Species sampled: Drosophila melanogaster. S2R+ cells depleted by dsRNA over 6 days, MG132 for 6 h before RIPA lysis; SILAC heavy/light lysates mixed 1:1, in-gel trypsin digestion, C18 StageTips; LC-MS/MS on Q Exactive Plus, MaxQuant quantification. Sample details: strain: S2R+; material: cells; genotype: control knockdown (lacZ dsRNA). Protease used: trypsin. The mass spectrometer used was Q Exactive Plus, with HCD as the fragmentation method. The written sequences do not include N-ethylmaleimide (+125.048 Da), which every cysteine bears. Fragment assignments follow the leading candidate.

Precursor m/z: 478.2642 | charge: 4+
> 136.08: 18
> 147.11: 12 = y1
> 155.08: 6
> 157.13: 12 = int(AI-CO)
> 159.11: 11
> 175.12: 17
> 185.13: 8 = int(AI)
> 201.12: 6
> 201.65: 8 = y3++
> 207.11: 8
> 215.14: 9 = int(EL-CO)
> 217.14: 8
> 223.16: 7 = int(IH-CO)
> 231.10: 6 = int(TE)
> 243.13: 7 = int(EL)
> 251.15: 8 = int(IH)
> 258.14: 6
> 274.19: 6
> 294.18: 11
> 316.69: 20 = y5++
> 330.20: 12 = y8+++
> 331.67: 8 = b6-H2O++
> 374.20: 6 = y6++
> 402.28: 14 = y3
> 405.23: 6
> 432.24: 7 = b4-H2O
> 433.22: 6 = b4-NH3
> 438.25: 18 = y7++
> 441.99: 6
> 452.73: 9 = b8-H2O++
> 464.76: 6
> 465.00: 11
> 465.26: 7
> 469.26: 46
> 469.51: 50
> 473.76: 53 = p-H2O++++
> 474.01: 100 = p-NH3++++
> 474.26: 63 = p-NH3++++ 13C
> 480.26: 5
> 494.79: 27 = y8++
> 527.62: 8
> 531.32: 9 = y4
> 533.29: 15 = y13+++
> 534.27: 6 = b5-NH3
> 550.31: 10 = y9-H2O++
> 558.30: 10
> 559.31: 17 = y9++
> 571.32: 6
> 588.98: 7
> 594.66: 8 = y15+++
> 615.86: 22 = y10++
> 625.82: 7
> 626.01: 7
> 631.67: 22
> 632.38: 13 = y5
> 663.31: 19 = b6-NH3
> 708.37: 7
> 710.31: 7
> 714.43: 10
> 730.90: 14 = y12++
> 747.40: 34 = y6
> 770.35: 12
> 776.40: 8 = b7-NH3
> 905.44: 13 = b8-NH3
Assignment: QAIHTELELKDTEVRK, probability 99%
Chemical formula: C82H140N24O28 | Monoisotopic mass: 1909.0269 Da | Mass error: +0.4 ppm | Matched intensity: 64% | Bonds covered: 12 of 15 | Species: Drosophila melanogaster